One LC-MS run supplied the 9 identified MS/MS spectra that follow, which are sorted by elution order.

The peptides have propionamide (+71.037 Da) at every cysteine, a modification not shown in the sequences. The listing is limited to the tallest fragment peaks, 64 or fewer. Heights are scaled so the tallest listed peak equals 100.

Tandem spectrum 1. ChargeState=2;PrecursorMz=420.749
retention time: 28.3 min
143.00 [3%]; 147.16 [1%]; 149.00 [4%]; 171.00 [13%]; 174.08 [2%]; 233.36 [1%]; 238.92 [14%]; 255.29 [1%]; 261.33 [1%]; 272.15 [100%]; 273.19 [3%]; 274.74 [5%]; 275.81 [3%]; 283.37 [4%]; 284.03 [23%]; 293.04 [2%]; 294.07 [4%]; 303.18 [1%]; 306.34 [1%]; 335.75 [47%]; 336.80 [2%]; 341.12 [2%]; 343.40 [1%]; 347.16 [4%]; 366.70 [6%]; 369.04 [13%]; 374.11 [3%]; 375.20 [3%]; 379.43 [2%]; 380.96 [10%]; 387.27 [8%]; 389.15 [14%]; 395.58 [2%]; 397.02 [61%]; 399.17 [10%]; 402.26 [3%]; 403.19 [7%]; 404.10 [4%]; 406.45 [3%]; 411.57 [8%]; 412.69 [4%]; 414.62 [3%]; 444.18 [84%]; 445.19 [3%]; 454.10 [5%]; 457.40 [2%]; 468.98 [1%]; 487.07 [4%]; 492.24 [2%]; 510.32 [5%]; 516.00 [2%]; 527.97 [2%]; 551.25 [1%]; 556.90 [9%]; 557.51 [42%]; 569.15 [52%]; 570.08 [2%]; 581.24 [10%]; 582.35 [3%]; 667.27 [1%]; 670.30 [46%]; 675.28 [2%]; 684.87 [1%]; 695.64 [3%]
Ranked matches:
1. AVIIGDPR	near certain, 99%
Formula: C37H65N11O11; Calculated mass: 839.4865 Da; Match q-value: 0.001; Species: Eubacterium maltosivorans; Measured neutral mass: 839.483 Da
Peaks accounted for: {"272.15": "y2", "444.18": "y4", "397.02": "b4", "569.15": "b6", "335.75": "y6 2+", "670.30": "y6", "557.51": "y5", "284.03": "b3", "369.04": "y3-H2O", "171.00": "b2", "387.27": "y3", "454.10": "b5", "445.19": "y4 isotope", "143.00": "a2", "570.08": "b6 isotope"}

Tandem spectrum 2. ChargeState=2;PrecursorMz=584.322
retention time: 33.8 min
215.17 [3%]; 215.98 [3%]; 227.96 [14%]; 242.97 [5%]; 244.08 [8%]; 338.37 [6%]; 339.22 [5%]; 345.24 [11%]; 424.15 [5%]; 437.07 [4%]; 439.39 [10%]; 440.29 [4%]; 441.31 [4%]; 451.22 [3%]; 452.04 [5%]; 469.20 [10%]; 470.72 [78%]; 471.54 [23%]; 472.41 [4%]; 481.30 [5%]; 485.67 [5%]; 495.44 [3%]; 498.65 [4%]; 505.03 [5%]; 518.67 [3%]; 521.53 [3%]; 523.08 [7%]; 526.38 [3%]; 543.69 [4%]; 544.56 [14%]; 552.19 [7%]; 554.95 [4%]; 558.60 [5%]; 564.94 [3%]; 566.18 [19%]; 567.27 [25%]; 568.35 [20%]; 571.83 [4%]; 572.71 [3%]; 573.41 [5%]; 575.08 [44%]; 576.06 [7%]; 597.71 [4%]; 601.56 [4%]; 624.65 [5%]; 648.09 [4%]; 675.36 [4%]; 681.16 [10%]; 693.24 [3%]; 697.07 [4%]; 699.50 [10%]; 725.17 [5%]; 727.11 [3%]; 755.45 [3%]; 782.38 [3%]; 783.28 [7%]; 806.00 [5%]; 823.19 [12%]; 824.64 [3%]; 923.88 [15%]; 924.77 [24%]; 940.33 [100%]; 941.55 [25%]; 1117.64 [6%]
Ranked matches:
1. LNPDAGLAATPK	very likely, 95%
Formula: C51H86N14O17; Calculated mass: 1166.6295 Da; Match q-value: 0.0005; Species: Eubacterium maltosivorans; Measured neutral mass: 1166.629 Da
Peaks accounted for: {"940.33": "y10", "470.72": "y10 2+", "575.08": "prec-H2O 2+", "227.96": "b2", "823.19": "b9", "345.24": "y3", "469.20": "y5-H2O", "681.16": "b7", "244.08": "y2"}

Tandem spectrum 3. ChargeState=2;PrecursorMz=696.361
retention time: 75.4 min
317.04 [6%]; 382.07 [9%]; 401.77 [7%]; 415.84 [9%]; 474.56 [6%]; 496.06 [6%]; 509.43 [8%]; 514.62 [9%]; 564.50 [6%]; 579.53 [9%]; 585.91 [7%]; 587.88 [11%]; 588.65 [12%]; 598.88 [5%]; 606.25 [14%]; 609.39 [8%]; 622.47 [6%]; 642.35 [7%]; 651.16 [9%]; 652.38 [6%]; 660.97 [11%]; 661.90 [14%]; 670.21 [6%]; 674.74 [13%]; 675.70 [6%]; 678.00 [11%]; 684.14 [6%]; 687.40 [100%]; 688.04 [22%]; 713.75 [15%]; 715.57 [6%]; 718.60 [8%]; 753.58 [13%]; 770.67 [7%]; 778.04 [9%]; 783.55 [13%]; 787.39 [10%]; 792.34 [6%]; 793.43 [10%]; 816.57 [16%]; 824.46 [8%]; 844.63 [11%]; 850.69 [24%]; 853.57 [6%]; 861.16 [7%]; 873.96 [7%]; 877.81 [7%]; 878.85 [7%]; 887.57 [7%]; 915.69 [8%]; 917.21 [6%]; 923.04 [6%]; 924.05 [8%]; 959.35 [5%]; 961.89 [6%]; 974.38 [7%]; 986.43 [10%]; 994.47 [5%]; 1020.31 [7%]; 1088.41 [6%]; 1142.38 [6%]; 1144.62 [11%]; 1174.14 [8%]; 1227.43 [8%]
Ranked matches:
1. QTGMSEAVLTGIGK	very likely, 90%
Formula: C58H102N16O21S; Calculated mass: 1390.7126 Da; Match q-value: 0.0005; Species: Eubacterium maltosivorans; Measured neutral mass: 1390.707 Da
Peaks accounted for: {"606.25": "a6", "1144.62": "y12-H2O", "787.39": "b8-NH3", "1227.43": "b13-H2O", "974.38": "y10", "887.57": "y9", "317.04": "y3"}

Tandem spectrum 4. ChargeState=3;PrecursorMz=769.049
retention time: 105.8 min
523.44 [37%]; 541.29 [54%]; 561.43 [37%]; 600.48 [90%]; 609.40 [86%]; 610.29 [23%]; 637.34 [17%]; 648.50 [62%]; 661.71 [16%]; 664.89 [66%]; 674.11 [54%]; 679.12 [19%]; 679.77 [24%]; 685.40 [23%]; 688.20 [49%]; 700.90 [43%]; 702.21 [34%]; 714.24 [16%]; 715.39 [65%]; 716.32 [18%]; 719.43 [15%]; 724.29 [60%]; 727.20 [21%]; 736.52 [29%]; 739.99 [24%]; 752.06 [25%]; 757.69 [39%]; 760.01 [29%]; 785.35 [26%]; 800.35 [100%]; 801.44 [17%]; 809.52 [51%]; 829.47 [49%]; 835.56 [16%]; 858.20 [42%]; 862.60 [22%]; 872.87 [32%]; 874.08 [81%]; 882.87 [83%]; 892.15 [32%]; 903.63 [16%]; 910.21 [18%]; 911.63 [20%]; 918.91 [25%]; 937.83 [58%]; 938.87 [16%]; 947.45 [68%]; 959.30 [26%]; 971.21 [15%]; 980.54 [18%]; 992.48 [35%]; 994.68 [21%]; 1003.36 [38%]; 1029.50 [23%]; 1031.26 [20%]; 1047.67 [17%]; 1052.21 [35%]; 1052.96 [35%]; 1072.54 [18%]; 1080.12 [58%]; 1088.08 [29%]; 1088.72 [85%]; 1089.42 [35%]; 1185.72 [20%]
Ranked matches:
1. GELLGAFGLTEPGAGTDASGQQTK	near certain, 99%
Formula: C98H157N27O37; Calculated mass: 2304.1234 Da; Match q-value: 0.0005; Species: Eubacterium maltosivorans; Measured neutral mass: 2304.125 Da
Peaks accounted for: {"609.40": "y13 2+", "1088.72": "b11", "882.87": "y18 2+", "947.45": "y20 2+", "648.50": "y6", "724.29": "y15 2+", "1080.12": "b23 2+", "674.11": "y14 2+", "541.29": "b6", "809.52": "y17 2+", "829.47": "b18 2+", "1003.36": "y21 2+", "561.43": "y5", "992.48": "y10", "872.87": "b19 2+", "736.52": "b16 2+", "918.91": "y19 2+", "1029.50": "b22 2+", "1185.72": "b12", "719.43": "y7"}

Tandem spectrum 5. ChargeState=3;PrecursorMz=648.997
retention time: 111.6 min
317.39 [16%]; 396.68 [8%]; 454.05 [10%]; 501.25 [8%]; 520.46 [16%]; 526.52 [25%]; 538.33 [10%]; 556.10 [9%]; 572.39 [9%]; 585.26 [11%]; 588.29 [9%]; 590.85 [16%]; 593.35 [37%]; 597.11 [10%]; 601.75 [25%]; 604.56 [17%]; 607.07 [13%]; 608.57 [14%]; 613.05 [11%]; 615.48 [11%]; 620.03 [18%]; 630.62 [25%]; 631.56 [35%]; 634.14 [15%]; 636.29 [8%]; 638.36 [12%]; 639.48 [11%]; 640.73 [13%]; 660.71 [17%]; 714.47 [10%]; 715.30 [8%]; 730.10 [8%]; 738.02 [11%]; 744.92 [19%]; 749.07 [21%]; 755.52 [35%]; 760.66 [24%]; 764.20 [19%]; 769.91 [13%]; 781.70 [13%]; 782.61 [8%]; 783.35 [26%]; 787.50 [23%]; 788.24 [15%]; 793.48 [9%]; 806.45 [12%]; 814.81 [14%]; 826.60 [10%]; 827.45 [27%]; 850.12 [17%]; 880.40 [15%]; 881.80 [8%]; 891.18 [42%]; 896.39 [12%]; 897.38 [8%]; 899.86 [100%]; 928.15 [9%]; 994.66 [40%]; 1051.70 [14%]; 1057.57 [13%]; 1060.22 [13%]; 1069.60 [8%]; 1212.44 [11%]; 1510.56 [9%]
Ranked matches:
1. DRLAGEIMDALNNSGAAVK	very likely, 90%
Formula: C80H137N25O29S; Calculated mass: 1943.9735 Da; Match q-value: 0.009; Species: Eubacterium maltosivorans; Measured neutral mass: 1943.969 Da
Peaks accounted for: {"899.86": "b18 2+", "891.18": "b18-H2O 2+", "593.35": "b11 2+", "755.52": "b7", "760.66": "y8", "317.39": "y3", "501.25": "b9 2+"}

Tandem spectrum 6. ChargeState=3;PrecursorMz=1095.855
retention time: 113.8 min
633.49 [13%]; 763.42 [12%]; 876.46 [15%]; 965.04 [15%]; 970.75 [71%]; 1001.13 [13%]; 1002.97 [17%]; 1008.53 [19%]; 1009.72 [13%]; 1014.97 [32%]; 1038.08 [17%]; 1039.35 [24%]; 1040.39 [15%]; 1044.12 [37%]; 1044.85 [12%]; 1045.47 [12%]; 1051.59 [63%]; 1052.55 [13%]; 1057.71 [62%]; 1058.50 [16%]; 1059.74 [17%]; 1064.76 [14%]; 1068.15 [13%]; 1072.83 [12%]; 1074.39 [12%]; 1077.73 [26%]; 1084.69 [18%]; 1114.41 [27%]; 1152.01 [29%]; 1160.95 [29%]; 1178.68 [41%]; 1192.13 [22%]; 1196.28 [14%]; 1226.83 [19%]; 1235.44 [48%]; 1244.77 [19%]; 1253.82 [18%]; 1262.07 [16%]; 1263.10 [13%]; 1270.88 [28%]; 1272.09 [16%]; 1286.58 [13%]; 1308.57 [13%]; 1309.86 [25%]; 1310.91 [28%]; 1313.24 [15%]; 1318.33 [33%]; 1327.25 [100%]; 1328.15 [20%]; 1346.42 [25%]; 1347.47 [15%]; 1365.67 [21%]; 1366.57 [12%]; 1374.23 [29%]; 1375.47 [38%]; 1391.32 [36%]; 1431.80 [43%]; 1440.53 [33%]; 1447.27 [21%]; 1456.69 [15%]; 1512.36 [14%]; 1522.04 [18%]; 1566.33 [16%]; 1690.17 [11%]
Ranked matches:
1. GVSYMENNAGWHGKGPNAEQVEIALKELED	near certain, 99%
Formula: C142H217N39O49S; Calculated mass: 3284.5408 Da; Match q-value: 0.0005; Species: Eubacterium maltosivorans; Measured neutral mass: 3284.543 Da
Peaks accounted for: {"1327.25": "b25 2+", "970.75": "y18 2+", "1051.59": "b29 3+", "1235.44": "b23 2+", "1178.68": "b22 2+", "1044.12": "y28 3+", "1391.32": "b26 2+", "1440.53": "y26 2+", "1318.33": "b25-H2O 2+", "1014.97": "y27 3+", "1160.95": "y21 2+", "1270.88": "b24 2+", "1114.41": "b21 2+", "1346.42": "b12", "1039.35": "y19 2+", "1522.04": "y27 2+", "1059.74": "y9", "1347.47": "b12 isotope", "1196.28": "y22 2+", "1064.76": "b20 2+", "1512.36": "b28 2+", "1286.58": "y11", "633.49": "y5"}

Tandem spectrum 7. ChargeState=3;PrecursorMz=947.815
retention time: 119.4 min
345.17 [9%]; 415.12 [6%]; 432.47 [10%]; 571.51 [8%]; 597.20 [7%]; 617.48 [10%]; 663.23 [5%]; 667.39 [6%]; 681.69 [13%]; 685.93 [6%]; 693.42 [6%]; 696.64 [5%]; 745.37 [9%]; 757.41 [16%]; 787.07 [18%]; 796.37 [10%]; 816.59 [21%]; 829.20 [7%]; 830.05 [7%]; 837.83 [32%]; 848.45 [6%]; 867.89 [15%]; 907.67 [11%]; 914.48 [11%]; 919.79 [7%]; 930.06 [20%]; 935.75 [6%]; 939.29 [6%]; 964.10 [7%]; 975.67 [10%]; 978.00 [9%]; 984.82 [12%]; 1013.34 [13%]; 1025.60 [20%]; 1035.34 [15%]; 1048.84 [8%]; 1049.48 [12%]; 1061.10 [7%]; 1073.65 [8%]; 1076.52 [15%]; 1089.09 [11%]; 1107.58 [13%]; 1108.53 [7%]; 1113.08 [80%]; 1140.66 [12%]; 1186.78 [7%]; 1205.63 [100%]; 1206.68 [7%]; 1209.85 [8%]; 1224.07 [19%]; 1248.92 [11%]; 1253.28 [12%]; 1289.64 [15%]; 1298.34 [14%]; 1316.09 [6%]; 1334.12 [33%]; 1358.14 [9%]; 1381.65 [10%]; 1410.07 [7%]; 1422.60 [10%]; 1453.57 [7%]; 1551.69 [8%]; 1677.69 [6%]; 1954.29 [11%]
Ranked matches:
1. AGVKPEDVDEVLMGCVLQAAQGQSVAR	very likely, 90%
Formula: C119H201N35O41S2; Calculated mass: 2840.4161 Da; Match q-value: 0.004; Species: Eubacterium maltosivorans; Measured neutral mass: 2840.423 Da
Peaks accounted for: {"1205.63": "b23 2+", "1113.08": "b21 2+", "1334.12": "b26 2+", "816.59": "y8", "1289.64": "b25-H2O 2+", "1013.34": "b19 2+", "1049.48": "b20 2+", "1248.92": "b24 2+", "617.48": "y6", "432.47": "y4", "1422.60": "b14-H2O", "796.37": "b8", "978.00": "b18 2+", "745.37": "y7", "345.17": "y3", "848.45": "b16-H2O 2+", "415.12": "y4-NH3"}

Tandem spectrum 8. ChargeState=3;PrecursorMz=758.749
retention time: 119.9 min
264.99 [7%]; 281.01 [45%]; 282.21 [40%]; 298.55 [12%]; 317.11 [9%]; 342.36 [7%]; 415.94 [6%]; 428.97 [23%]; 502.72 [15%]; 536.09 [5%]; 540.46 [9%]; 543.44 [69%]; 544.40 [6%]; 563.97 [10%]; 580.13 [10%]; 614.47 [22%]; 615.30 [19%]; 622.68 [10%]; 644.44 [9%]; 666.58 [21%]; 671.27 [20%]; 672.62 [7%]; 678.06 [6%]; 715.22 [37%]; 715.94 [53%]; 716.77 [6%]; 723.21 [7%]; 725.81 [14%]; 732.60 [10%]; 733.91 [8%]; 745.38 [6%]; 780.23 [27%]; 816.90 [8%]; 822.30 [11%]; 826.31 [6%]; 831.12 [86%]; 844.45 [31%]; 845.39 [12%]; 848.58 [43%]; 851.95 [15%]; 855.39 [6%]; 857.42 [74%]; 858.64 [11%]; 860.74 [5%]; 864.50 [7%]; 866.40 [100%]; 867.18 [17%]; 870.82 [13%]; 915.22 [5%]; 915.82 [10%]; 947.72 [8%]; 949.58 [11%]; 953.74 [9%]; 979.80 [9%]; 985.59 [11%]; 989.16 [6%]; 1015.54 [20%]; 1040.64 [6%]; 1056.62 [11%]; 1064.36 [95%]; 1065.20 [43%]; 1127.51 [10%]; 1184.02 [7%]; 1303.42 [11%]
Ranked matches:
1. IRETIANYLTAIAETAPEAVK	very likely, 90%
Formula: C101H168N26O33; Calculated mass: 2273.2267 Da; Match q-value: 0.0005; Species: Eubacterium maltosivorans; Measured neutral mass: 2273.225 Da
Peaks accounted for: {"866.40": "b16 2+", "1064.36": "b20 2+", "831.12": "b15 2+", "857.42": "b16-H2O 2+", "543.44": "y5", "715.94": "b13 2+", "715.22": "y7", "844.45": "y8", "614.47": "y6", "666.58": "b6-H2O", "845.39": "y8 isotope", "1056.62": "b9-H2O", "317.11": "y3", "979.80": "b18 2+", "544.40": "y5 isotope", "915.22": "b17 2+"}

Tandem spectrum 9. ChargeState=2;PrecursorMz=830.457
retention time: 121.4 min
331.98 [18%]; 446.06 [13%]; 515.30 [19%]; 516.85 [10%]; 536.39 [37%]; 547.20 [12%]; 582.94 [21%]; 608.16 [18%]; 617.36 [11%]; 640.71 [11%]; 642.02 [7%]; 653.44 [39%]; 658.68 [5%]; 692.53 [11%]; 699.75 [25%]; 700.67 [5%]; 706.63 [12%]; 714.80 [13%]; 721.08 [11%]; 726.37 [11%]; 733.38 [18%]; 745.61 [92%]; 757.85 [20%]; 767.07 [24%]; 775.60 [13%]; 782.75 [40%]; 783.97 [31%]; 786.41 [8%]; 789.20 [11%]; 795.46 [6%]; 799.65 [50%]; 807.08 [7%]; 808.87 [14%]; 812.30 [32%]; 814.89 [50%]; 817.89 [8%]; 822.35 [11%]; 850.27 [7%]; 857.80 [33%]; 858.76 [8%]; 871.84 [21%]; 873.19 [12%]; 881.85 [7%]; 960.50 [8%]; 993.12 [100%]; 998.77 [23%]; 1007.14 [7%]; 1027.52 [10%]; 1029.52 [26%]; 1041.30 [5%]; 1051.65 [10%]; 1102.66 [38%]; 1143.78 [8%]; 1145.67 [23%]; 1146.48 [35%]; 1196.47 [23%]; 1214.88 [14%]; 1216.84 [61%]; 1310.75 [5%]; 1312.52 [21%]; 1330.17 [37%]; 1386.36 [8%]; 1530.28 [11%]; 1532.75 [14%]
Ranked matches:
1. NFALADEIRDALLAK	near certain, 98%
Formula: C74H122N20O23; Calculated mass: 1658.8992 Da; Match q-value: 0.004; Species: Eubacterium maltosivorans; Measured neutral mass: 1658.899 Da
Peaks accounted for: {"1216.84": "b11", "1145.67": "b10", "515.30": "y5 or y9 2+", "608.16": "y11 2+", "1214.88": "y11", "1143.78": "y10", "786.41": "y7", "881.85": "y8-H2O", "1310.75": "y12-NH3"}

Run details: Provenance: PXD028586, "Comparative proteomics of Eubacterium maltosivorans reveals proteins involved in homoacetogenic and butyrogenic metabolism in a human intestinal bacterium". The sample was sourced from Eubacterium maltosivorans. Sample details: material: cells; time: late exponential phase. The protein sample was treated with trypsin for digestion. Instrument = LTQ Orbitrap; fragmentation = CID. Low-resolution MS/MS; allow 0.5 m/z on fragment masses.